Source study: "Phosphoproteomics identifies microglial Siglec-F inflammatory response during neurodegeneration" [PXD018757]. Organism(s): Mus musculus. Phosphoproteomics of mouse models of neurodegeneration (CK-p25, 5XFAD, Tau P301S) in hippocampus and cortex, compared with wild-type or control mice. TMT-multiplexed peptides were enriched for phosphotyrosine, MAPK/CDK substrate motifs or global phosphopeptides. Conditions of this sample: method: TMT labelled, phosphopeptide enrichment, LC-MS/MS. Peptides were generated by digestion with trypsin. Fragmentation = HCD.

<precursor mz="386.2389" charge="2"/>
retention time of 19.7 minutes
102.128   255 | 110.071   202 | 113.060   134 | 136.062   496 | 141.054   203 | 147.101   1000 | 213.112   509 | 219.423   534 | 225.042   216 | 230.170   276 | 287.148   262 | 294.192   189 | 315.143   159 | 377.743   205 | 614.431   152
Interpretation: unknown
Measured neutral mass: 770.463 Da